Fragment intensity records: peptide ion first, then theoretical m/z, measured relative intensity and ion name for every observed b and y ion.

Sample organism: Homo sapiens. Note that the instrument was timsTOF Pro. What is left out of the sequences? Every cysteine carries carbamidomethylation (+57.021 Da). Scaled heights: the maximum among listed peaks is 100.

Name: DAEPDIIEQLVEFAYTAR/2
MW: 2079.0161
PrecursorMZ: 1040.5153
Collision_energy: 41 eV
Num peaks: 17
316.114 85 b3
347.204 100 y3
510.267 36 y4
528.194 30 b5
581.304 47 y5
641.278 62 b6
728.373 52 y6
754.362 91 b7
857.415 30 y7
883.404 15 b8
956.484 53 y8
1011.463 77 b9
1069.568 72 y9
1124.547 38 b10
1197.626 25 y10
1223.615 9 b11
1439.753 46 y12

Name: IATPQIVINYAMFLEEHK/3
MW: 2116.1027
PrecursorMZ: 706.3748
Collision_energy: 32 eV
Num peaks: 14
284.172 57 y2
286.176 61 b3
413.214 100 y3
511.287 49 b5
542.257 24 y4
584.279 62 y9++
655.341 58 y5
723.440 55 b7
802.409 64 y6
916.474 57 y15++
933.450 82 y7
966.998 40 y16++
1004.487 45 y8
1167.550 17 y9

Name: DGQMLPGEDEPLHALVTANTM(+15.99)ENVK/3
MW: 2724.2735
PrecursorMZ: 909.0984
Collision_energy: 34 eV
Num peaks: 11
301.114 56 b3
432.155 100 b4
545.239 75 b5
642.292 64 b6
851.393 60 y7
851.909 33 b16++
891.956 49 y16++
949.470 24 y17++
1091.028 85 y20++
1147.570 76 y21++
1213.091 90 y22++

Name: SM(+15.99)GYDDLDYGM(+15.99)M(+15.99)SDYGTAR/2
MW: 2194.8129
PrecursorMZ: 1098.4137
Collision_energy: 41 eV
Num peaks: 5
404.225 98 y4
685.213 53 b6
769.348 100 y7
1076.388 59 b9
1120.440 69 y10

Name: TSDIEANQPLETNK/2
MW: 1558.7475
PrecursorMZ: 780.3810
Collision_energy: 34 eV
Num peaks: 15
304.114 66 b3
362.203 94 y3
417.198 25 b4
491.246 55 y4
546.241 45 b5
604.330 43 y5
617.278 48 b6
701.383 100 y6
731.321 31 b7
829.441 52 y7
859.379 26 b8
943.484 20 y8
1014.521 43 y9
1143.564 32 y10
1413.649 33 b13

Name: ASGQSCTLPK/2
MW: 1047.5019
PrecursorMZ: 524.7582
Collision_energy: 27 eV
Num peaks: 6
458.297 100 y4
618.328 74 y5
705.360 100 y6
833.419 64 y7
890.440 80 y8
977.472 56 y9

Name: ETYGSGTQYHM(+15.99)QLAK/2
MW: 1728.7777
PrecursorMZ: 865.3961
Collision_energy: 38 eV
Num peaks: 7
451.182 87 b4
538.214 61 b5
743.387 94 y6
906.450 89 y7
987.405 60 b9
1124.464 100 b10
1279.610 41 y11

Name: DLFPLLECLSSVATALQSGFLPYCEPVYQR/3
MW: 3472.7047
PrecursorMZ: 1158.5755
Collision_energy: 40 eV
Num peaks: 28
376.187 26 b3
466.241 23 y3
473.239 30 b4
565.309 43 y4
586.324 19 b5
606.279 100 y9++
662.362 32 y5
662.821 47 y10++
699.408 26 b6
736.356 29 y11++
764.866 28 y12++
791.405 22 y6
828.450 43 b7
872.412 4 y14++
928.954 44 y15++
988.481 32 b8
1050.515 55 y18++
1101.565 5 b9
1114.499 27 y8
1188.597 27 b10
1211.551 65 y9
1323.638 32 y23++
1324.635 23 y10
1374.697 25 b12
1445.734 19 b13
1528.725 15 y12
1549.770 20 y27++
1615.757 16 y13

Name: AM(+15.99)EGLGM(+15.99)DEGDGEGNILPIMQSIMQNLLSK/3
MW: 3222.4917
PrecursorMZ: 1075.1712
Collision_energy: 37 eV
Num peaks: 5
518.228 85 b5
702.414 100 y6
751.907 85 y13++
808.449 38 y14++
1502.807 36 y13

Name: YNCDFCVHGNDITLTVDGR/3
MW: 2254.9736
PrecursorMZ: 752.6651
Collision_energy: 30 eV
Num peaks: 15
278.114 81 b2
381.211 90 y7++
553.171 91 b4
580.799 51 y11++
649.328 71 y12++
660.367 36 y6
748.290 64 b12++
761.415 100 y7
798.814 70 b13++
852.412 78 y15++
874.499 36 y8
989.526 57 y9
989.941 86 y17++
1046.962 22 y18++
1096.397 57 b8

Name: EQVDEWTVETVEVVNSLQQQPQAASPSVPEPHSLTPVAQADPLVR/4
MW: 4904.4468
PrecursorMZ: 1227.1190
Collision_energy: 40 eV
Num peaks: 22
274.187 69 y2
357.177 61 b3
484.324 77 y4
599.351 100 y5
601.246 92 b5
787.326 44 b6
798.447 33 y7
869.484 27 y8
888.373 14 b7
913.992 40 y17++
987.442 16 b8
1055.568 52 y20++
1065.605 32 y10
1099.084 50 y21++
1116.484 76 b9
1134.603 42 y22++
1217.532 34 b10
1234.151 41 y24++
1282.677 55 y25++
1316.600 28 b11
1346.706 44 y26++
1445.643 27 b12